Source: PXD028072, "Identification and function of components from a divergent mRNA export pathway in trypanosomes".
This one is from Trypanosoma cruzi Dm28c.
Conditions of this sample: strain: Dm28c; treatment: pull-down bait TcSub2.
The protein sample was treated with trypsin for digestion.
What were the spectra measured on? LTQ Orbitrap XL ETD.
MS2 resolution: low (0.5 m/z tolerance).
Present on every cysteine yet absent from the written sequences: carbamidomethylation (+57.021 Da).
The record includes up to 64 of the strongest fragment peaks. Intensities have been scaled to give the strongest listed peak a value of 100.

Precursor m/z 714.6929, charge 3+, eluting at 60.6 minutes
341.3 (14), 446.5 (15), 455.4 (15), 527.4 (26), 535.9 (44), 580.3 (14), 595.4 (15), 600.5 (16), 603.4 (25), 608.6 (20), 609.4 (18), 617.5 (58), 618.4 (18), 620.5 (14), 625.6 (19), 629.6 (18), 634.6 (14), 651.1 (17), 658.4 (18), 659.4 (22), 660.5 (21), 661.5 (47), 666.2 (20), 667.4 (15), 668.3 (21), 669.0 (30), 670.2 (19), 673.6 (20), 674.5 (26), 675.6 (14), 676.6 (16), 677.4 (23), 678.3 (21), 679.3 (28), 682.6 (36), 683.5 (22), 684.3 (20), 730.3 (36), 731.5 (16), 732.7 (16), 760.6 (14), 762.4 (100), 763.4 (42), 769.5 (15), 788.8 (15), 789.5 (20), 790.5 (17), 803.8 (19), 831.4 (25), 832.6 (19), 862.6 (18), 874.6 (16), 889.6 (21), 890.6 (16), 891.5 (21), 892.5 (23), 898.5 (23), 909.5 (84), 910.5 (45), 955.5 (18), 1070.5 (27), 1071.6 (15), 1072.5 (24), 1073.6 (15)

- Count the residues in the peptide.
  Residues: 18.

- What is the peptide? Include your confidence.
  LNFHFAPNEYFTNTVLSK, probability 99%

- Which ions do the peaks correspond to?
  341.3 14 ?
446.5 15 ?
455.4 15 y8^2
527.4 26 ?
535.9 44 b9^2
580.3 14 ?
595.4 15 ?
600.5 16 ?
603.4 25 ?
608.6 20 ?
609.4 18 ?
617.5 58 b10^2
618.4 18 ?
620.5 14 ?
625.6 19 ?
629.6 18 ?
634.6 14 ?
651.1 17 ?
658.4 18 y11^2
659.4 22 b5
660.5 21 ?
661.5 47 y6
666.2 20 ?
667.4 15 ?
668.3 21 ?
669.0 30 ?
670.2 19 ?
673.6 20 ?
674.5 26 ?
675.6 14 ?
676.6 16 ?
677.4 23 ?
678.3 21 ?
679.3 28 ?
682.6 36 ?
683.5 22 ?
684.3 20 ?
730.3 36 b6
731.5 16 b6 M+1
732.7 16 ?
760.6 14 ?
762.4 100 y7
763.4 42 y7 M+1
769.5 15 ?
788.8 15 ?
789.5 20 ?
790.5 17 ?
803.8 19 ?
831.4 25 ?
832.6 19 ?
862.6 18 ?
874.6 16 ?
889.6 21 ?
890.6 16 ?
891.5 21 ?
892.5 23 ?
898.5 23 b15^2
909.5 84 y8
910.5 45 y8 M+1
955.5 18 ?
1070.5 27 b9
1071.6 15 b9 M+1
1072.5 24 y9
1073.6 15 y9 M+1

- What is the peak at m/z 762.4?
  Peak m/z 762.4 -> y7: the last 7 residues (TNTVLSK), charge 1+.